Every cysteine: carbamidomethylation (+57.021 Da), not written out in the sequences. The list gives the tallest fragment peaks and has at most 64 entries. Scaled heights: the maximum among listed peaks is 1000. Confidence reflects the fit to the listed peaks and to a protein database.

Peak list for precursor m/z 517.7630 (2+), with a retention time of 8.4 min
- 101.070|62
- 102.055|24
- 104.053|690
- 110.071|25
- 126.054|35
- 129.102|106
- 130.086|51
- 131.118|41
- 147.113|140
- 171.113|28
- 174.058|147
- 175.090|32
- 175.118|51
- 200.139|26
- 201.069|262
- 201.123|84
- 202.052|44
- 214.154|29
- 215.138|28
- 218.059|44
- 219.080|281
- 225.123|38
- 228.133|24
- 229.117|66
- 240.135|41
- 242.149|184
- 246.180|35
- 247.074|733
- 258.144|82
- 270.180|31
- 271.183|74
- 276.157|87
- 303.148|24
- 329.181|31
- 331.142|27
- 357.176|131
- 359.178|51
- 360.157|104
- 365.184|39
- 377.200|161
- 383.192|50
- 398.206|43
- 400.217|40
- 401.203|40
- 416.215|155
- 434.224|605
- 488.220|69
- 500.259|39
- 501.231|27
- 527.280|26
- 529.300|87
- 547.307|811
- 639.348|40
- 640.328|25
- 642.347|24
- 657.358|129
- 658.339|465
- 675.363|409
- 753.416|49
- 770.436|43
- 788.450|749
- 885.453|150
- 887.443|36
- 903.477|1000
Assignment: MDLQIGTEK
Assignment confidence: 0.99
Modified residues: none | Chemical formula: C43H75N11O16S | Mass error: +0.0 ppm | Bond coverage: 8 of 8 | Observed mass: 1033.511 Da | Stretches of unproven order: none
Annotated peaks:
y8	903.477
y5	547.307
y7	788.450
b2	247.074
imm. M	104.053
y4	434.224
y6-NH3	658.339
y6	675.363
a2	219.080
int. LQ	242.149
y3	377.200
y4-H2O	416.215
y1	147.113
int. DLQ	357.176
y6-H2O	657.358
y1-H2O	129.102
b3	360.157
y2	276.157
y5-H2O	529.300
int. DL-CO	201.123
y2-H2O	258.144
b4	488.220
int. DL	229.117
imm. Q	101.070
y1-NH3	130.086
y7-H2O	770.436
int. IGTE	401.203
int. QIGT	400.217
y6-H2O++	329.181
int. LQ-CO	214.154
int. IG	171.113
imm. E	102.055

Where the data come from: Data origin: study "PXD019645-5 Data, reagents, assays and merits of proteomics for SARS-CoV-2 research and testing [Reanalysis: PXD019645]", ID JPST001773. Enzyme: trypsin. Note that the instrument was Orbitrap Fusion Lumos.